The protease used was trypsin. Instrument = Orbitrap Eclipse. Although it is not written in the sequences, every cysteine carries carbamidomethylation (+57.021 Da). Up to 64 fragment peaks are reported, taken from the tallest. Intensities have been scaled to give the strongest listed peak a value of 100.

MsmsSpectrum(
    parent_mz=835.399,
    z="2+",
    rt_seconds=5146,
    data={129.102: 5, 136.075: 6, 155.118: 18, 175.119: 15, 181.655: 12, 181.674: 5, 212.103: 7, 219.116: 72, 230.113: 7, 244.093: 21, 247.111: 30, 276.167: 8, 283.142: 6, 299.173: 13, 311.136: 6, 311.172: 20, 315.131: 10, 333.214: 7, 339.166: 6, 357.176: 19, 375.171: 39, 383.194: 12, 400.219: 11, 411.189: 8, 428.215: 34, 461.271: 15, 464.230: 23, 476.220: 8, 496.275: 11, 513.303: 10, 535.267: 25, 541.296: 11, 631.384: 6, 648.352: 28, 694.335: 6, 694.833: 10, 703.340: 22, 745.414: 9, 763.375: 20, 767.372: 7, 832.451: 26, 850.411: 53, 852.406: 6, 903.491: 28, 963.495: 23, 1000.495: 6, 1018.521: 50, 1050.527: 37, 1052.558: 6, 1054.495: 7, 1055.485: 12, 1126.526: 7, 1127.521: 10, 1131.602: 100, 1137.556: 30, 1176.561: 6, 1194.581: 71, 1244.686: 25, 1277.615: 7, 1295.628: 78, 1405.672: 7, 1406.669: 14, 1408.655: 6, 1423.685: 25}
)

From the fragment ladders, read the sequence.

For the precursor at m/z 835.399 in charge state 2+, the neutral mass is 1668.783 Da.

y ions, from the C-terminus, starting at water plus a proton (19.018):
y1 175.119: +156.101 = R
y(n) 464.230: +289.111 = an unresolved gap
y(n) 535.267: +71.037 = A
y(n) 648.352: +113.085 = L/I
y(n) 763.375: +115.023 = D
y(n) 850.411: +87.036 = S
y(n) 963.495: +113.084 = L/I
y(n) 1050.527: +87.032 = S
y(n) 1137.556: +87.029 = S
y(n) 1194.581: +57.025 = G
y(n) 1295.628: +101.047 = T
y(n) 1423.685: +128.057 = Q
Taking the last y ion from MH+ leaves 246.11 = a gap that could be M(+15.99) + V

Starting from a proton (1.007), the b series reads from the N-terminus:
b2 247.111: +246.104 = a gap that could be M(+15.99) + V
b3 375.171: +128.060 = Q
b4 476.220: +101.049 = T

From these steps alone: [gap 246.104]QTGSSLSDLA[gap 289.111]R. Read L as L or I.

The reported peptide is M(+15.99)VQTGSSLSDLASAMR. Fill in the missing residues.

- M(+15.99)V: calculated 246.104, observed 246.104
- SAM: calculated 289.110, observed 289.111
The whole peptide comes to 1668.781 Da, against 1668.783 measured.

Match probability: 0.99
Annotated peaks: 175.119 [y_1] | 212.103 [QT-18 internal] | 219.116 [a_2] | 230.113 [QT internal] | 247.111 [b_2] | 311.172 [b_3-64] | 375.171 [b_3] | 464.230 [y_4] | 476.220 [b_4] | 535.267 [y_5] | 648.352 [y_6] | 703.340 [y_14-18^2] | 763.375 [y_7] | 850.411 [y_8] | 963.495 [y_9] | 1050.527 [y_10] | 1137.556 [y_11] | 1176.561 [y_12-18] | 1194.581 [y_12] | 1277.615 [y_13-18] | 1295.628 [y_13] | 1405.672 [y_14-18] | 1406.669 [y_14-17] | 1423.685 [y_14]